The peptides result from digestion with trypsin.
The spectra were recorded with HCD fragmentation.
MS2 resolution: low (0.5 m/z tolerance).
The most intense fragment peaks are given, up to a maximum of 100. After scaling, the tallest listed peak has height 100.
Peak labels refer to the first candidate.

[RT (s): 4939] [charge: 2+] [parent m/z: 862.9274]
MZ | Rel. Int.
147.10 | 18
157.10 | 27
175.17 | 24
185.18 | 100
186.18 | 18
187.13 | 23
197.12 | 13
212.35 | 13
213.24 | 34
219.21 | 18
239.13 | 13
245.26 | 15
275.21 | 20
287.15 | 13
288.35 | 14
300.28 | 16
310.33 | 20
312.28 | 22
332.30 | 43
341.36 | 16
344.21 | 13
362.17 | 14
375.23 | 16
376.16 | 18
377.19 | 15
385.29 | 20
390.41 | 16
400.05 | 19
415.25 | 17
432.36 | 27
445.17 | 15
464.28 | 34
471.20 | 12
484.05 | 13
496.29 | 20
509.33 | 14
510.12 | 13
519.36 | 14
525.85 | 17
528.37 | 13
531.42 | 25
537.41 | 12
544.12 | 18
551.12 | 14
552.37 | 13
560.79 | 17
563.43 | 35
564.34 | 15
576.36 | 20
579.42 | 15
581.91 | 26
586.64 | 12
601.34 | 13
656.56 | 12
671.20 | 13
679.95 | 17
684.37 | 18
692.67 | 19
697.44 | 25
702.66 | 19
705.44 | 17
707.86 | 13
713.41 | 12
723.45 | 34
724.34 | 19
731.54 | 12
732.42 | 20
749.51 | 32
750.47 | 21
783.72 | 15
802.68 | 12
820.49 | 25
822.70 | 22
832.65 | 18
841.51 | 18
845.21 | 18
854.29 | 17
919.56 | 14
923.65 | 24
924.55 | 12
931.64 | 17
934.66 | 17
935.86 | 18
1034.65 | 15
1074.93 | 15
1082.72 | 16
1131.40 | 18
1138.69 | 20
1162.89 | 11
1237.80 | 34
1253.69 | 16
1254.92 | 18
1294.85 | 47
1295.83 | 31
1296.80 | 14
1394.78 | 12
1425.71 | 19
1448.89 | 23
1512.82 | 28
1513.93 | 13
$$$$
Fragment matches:
ion	m/z
y1 +K	147.10
y3 +AG	275.21
y4 +D	390.41
y5 +E	519.36
y6 +G	576.36
y7 +F	723.45
y8 +V	822.70
y9 +T	923.65
y12 +GEQ	1237.80
y13 +G	1294.85
y14^2 +V	697.44
b2 +AL	185.18
b3 +F	332.30
b8	802.68
y7-H2O	705.44
y10-NH3	1034.65
b7-H2O	656.56
prec-H2O^2	854.29
y7 13C	724.34
y9 13C	924.55
y13 13C	1295.83
Putative IDs:
- ALFVGGEQTVFGEDAGK, probability 99%
Formula: C77H117N19O26
Calculated mass: 1723.8417 Da
Mass error: -0.9 ppm
Explained intensity: 28%
Bond coverage: 12 of 16
Protein: Large ribosomal subunit protein bL21 (rplU, Q9RY64)
Organism: Deinococcus radiodurans
Order not shown by the fragments: A1-L2, G6-Q8, A15-G16